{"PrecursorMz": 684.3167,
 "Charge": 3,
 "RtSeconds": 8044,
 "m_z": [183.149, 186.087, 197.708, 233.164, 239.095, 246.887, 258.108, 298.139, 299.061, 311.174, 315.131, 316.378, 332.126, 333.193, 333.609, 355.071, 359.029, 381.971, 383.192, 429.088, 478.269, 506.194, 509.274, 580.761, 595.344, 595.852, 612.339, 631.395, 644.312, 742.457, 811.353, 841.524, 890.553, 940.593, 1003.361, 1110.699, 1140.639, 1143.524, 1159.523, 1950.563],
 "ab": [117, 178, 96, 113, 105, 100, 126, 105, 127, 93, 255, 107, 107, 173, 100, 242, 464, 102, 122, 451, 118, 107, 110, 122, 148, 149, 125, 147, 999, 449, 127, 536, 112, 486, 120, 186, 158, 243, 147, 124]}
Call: GADAVFTMVPPNM[Oxidation]NAADWK, possible, 40% or GADAVFTM[Oxidation]VPPNMNAADWK, unlikely, 15%
Localization is not certain.
Measured neutral mass: 2049.928 Da
Annotation for the leading candidate:
644.312: b7-H2O
315.131: b4
333.193: y2
1159.523: y10

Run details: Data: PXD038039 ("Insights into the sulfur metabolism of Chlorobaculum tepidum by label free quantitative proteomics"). The material is from Chlorobaculum tepidum TLS. Recorded for this sample: material: whole cell lysate; time: 40 hours post incubation. The proteins had been digested by trypsin. The fragmentation method was HCD.